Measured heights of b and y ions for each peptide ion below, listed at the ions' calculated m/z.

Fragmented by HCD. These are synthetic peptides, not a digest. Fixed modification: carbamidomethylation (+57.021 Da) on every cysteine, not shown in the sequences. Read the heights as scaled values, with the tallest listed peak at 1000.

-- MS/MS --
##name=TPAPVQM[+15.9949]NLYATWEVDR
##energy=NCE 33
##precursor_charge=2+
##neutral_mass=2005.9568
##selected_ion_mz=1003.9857
(1808.86,77) = y15
(1737.83,158) = y14
(1640.77,62) = y13
(1541.71,180) = y12
(1413.65,235) = y11
(1266.61,606) = y10
(1202.59,24) = b11
(1152.57,335) = y9
(1039.48,1000) = y8
(968.49,35) = b9
(953.46,90) = y16++
(904.94,64) = y15++
(876.42,686) = y7
(869.42,474) = y14++
(805.38,480) = y6
(771.36,61) = y12++
(704.34,273) = y5
(594.32,62) = b6
(520.25,31) = y8++
(518.26,234) = y4
(466.27,143) = b5
(389.21,214) = y3
(367.20,146) = b4
(290.15,159) = y2
(270.14,411) = b3
(199.11,496) = b2
(175.12,549) = y1

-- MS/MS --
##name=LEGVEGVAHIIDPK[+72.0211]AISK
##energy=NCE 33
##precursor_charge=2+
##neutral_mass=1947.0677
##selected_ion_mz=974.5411
(1714.94,70) = b16
(1601.85,106) = b15
(1549.86,76) = y14
(1530.82,83) = b14
(1420.82,128) = y13
(1264.73,269) = y11
(1233.65,661) = b12
(1193.69,211) = y10
(1118.62,159) = b11
(1056.63,148) = y9
(1005.54,256) = b10
(943.55,241) = y8
(892.45,285) = b9
(853.48,81) = y16++
(830.46,162) = y7
(765.91,54) = b14++
(715.43,1000) = y6
(710.91,81) = y13++
(684.36,60) = b7
(585.29,39) = b6
(528.27,38) = b5
(418.27,193) = y4
(399.22,113) = b4
(347.23,146) = y3
(300.16,272) = b3
(243.13,198) = b2
(234.14,355) = y2
(147.11,172) = y1

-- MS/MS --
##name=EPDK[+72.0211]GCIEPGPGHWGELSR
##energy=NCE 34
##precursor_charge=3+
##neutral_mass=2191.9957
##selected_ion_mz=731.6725
(1321.63,86) = y12
(1192.59,585) = y11
(1095.53,124) = y10
(1038.51,202) = y9
(941.46,128) = y8
(884.44,160) = y7
(747.38,287) = y6
(661.32,86) = y12++
(596.80,1000) = y11++
(561.30,237) = y5
(548.27,226) = y10++
(519.76,234) = y9++
(442.72,95) = y7++
(375.24,97) = y3
(175.12,459) = y1

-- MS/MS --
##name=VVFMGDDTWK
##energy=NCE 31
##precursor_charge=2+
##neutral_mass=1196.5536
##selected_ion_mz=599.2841
(1098.49,58) = y9
(999.42,1000) = y8
(865.38,32) = b8
(852.36,416) = y7
(721.32,621) = y6
(664.29,63) = y5
(549.27,226) = y4
(500.22,6) = y8++
(477.25,384) = b4
(434.24,203) = y3
(346.21,161) = b3
(333.19,191) = y2
(199.14,880) = b2
(147.11,251) = y1

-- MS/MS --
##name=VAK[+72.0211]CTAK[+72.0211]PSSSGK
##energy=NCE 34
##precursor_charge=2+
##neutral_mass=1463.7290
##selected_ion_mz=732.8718
(1087.55,68) = b9
(934.48,306) = y9
(833.44,183) = y8
(762.40,178) = y7
(659.82,59) = b12++
(562.28,1000) = y6
(465.23,80) = y5
(378.20,98) = y4
(371.23,332) = b3
(291.17,83) = y3
(204.13,103) = y2
(171.11,71) = b2
(147.11,106) = y1

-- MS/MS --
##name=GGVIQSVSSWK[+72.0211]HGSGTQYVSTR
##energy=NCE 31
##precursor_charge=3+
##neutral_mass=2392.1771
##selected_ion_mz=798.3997
(1752.83,6) = y15
(1578.77,9) = y13
(1395.70,23) = b13
(1392.69,59) = y12
(1192.57,312) = y11
(1140.07,5) = y20++
(1090.54,130) = y19++
(1059.52,18) = b20++
(1055.51,344) = y10
(1034.00,228) = y18++
(1016.00,14) = b19++
(998.49,85) = y9
(969.97,766) = y17++
(926.45,108) = y16++
(911.46,76) = y8
(884.93,7) = b17++
(876.92,383) = y15++
(854.44,55) = y7
(833.40,72) = y14++
(789.89,96) = y13++
(753.39,69) = y6
(696.85,104) = y12++
(641.36,4) = b7
(625.33,93) = y5
(596.79,135) = y11++
(542.29,8) = b6
(462.27,75) = y4
(455.26,177) = b5
(363.20,183) = y3
(327.20,187) = b4
(276.17,63) = y2
(214.12,1000) = b3
(175.12,267) = y1
(115.05,21) = b2

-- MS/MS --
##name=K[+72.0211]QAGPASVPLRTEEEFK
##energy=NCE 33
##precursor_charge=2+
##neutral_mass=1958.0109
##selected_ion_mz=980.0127
(1665.84,225) = b15
(1630.84,823) = y15
(1559.81,573) = y14
(1536.80,127) = b14
(1502.78,610) = y13
(1407.76,128) = b13
(1405.73,69) = y12
(1334.70,259) = y11
(1247.66,192) = y10
(1148.59,1000) = y9
(938.46,73) = y7
(879.95,61) = y16++
(833.43,80) = b15++
(815.93,331) = y15++
(811.43,42) = b8
(782.36,60) = y6
(780.41,118) = y14++
(751.90,89) = y13++
(625.33,65) = b6
(552.27,81) = y4
(457.24,164) = b4
(423.22,67) = y3
(406.22,47) = b8++
(400.22,624) = b3
(329.18,923) = b2
(294.18,343) = y2
(147.11,233) = y1

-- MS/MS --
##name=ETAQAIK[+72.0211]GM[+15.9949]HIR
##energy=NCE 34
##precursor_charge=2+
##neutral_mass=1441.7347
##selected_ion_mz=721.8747
(1212.65,94) = y10
(1141.61,177) = y9
(1013.56,766) = y8
(942.52,671) = y7
(829.43,1000) = y6
(629.32,878) = y5
(614.31,62) = b6
(606.83,117) = y10++
(572.30,70) = y4
(571.31,42) = y9++
(507.28,111) = y8++
(501.23,263) = b5
(471.76,68) = y7++
(430.19,140) = b4
(425.26,205) = y3
(415.22,116) = y6++
(302.13,116) = b3
(288.20,287) = y2
(231.10,549) = b2
(175.12,881) = y1